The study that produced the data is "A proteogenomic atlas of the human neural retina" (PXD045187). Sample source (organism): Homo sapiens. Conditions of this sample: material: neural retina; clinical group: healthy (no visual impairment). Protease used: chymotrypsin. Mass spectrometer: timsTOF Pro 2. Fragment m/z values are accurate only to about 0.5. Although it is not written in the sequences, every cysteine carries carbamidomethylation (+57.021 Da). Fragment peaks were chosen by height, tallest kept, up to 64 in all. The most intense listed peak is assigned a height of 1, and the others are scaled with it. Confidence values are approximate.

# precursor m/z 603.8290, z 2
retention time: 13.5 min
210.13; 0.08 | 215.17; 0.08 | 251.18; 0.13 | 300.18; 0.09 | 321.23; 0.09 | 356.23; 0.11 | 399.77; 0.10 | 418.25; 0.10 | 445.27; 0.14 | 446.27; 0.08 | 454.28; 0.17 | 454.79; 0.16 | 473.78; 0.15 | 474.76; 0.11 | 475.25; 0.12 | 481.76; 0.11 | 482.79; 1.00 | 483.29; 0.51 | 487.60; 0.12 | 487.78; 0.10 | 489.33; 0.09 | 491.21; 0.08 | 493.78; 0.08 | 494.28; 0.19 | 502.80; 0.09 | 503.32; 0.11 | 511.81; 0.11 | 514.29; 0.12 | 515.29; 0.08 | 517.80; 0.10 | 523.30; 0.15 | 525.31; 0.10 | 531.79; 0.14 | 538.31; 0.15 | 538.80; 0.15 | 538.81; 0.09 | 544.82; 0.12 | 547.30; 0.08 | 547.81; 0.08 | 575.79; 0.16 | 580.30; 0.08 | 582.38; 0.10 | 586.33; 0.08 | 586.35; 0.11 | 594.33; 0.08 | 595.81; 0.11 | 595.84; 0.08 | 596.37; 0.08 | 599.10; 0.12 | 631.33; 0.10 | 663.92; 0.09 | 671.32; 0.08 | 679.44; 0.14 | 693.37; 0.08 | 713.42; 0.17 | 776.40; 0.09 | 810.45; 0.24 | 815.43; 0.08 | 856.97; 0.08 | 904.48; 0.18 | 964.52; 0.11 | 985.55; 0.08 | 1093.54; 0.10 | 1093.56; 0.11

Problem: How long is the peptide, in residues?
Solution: Number of residues: 12.

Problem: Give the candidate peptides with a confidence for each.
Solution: LEGPPHSGKTAL
Confidence: 0.99

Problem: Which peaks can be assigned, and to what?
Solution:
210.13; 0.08 [?] | 215.17; 0.08 [a2] | 251.18; 0.13 [?] | 300.18; 0.09 [b3] | 321.23; 0.09 [?] | 356.23; 0.11 [?] | 399.77; 0.10 [?] | 418.25; 0.10 [?] | 445.27; 0.14 [?] | 446.27; 0.08 [?] | 454.28; 0.17 [y9++] | 454.79; 0.16 [?] | 473.78; 0.15 [?] | 474.76; 0.11 [?] | 475.25; 0.12 [?] | 481.76; 0.11 [?] | 482.79; 1.00 [y10++] | 483.29; 0.51 [?] | 487.60; 0.12 [?] | 487.78; 0.10 [?] | 489.33; 0.09 [y5] | 491.21; 0.08 [?] | 493.78; 0.08 [b10-H2O++] | 494.28; 0.19 [b5] | 502.80; 0.09 [?] | 503.32; 0.11 [?] | 511.81; 0.11 [?] | 514.29; 0.12 [?] | 515.29; 0.08 [?] | 517.80; 0.10 [?] | 523.30; 0.15 [?] | 525.31; 0.10 [?] | 531.79; 0.14 [?] | 538.31; 0.15 [?] | 538.80; 0.15 [?] | 538.81; 0.09 [?] | 544.82; 0.12 [?] | 547.30; 0.08 [y11++] | 547.81; 0.08 [?] | 575.79; 0.16 [?] | 580.30; 0.08 [?] | 582.38; 0.10 [?] | 586.33; 0.08 [?] | 586.35; 0.11 [?] | 594.33; 0.08 [?] | 595.81; 0.11 [?] | 595.84; 0.08 [?] | 596.37; 0.08 [?] | 599.10; 0.12 [?] | 631.33; 0.10 [b6] | 663.92; 0.09 [?] | 671.32; 0.08 [?] | 679.44; 0.14 [?] | 693.37; 0.08 [?] | 713.42; 0.17 [y7] | 776.40; 0.09 [?] | 810.45; 0.24 [y8] | 815.43; 0.08 [?] | 856.97; 0.08 [?] | 904.48; 0.18 [?] | 964.52; 0.11 [y10] | 985.55; 0.08 [?] | 1093.54; 0.10 [?] | 1093.56; 0.11 [y11]

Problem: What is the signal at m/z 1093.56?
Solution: The peak at m/z 1093.56 is y11: the last 11 residues (EGPPHSGKTAL), charge 1+.